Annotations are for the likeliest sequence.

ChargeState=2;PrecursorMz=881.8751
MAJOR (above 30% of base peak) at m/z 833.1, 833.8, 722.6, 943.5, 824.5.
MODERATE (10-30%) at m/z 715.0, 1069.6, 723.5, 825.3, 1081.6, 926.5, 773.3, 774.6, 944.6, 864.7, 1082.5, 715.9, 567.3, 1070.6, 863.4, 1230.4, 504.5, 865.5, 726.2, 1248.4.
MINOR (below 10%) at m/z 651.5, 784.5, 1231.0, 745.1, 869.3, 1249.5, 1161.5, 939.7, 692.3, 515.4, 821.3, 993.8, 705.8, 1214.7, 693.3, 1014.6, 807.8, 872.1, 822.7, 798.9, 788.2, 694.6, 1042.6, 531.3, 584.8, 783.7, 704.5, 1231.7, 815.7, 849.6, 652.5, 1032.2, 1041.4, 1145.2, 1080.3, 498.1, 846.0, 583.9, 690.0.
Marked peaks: 504.5 [y(4)], 651.5 [y(5)], 722.6 [y(6)], 1081.6 [y(9)], 774.6 [y(13)++], 515.4 [b(5)], 1041.4 [b(9)], 704.5 [y(6)-H2O], 943.5 [b(9)-H3PO4], 1014.6 [b(10)-H3PO4], 1161.5 [b(11)-H3PO4], 833.1 [p-H3PO4++], 652.5 [y(5) M+1], 723.5 [y(6) M+1], 944.6 [b(9)-H3PO4 M+1], 1082.5 [y(9) M+1]
Interpretation: SQNNAS[Phospho]PYVAFNQDK (98%)
Molecular formula: C72H108N21O29P
Organism: Arabidopsis thaliana
Stretches of unproven order: S1-Q2, N3-A5, P7-V9, N12-K15

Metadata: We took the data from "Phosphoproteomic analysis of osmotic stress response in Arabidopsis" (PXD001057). Sample species: Arabidopsis thaliana. Data were collected on LTQ Orbitrap. Fragment tolerance: 0.5 m/z.